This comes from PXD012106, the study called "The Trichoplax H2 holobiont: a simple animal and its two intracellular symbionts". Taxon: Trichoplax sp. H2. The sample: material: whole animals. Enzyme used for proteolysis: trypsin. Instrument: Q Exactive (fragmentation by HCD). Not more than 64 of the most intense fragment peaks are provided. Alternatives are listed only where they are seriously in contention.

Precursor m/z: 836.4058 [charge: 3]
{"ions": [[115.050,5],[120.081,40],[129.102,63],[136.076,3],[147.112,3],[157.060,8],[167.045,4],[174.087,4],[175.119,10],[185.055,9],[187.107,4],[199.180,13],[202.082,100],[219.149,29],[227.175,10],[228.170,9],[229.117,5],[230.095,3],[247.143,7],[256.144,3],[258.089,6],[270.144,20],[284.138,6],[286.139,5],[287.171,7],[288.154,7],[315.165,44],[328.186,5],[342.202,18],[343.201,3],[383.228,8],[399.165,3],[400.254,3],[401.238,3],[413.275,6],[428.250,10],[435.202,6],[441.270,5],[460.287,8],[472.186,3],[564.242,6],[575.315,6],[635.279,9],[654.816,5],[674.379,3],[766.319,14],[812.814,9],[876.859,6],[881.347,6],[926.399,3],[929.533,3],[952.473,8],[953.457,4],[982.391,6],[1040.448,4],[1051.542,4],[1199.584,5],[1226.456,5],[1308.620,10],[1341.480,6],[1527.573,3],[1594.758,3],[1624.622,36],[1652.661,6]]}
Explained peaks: 120.081 immonium F; 219.149 a2; 175.119 y1; 1308.620 y11; 460.287 y4; 952.473 y8; 247.143 b2; 575.315 y5; 286.139 internal-DGL; 1199.584 b11; 654.816 y11²⁺; 1051.542 y9; 674.379 y6; 136.076 immonium Y; 472.186 internal-PC[+57.0215]VD; 1594.758 y14
Hits:
* FVDGLMIHTGQPC[+57.0215]VDYVDTAIR	0.90
Modified residues: carbamidomethylation on C13; Calculated mass: 2506.1985 Da; Mass error: -1.2 ppm; Source protein: 30S ribosomal protein S3, chloroplastic (TRIADDRAFT_38207, B3S7B3); Residues: 153-174; Residues whose order the peaks leave open: F1-V2, D3-H8, T9-Q11, P12-C13, D15-Y16, T19-I21
Another precursor seems to contribute: SNIILDVKPWDDETDMAEMER (3+), giving 202.082 b2; 315.165 b3; 428.250 b4; 435.202 y3; 564.242 y4; 635.279 y5; 766.319 y6; 881.347 y7; 982.391 y8; 1527.573 y12; 1624.622 y13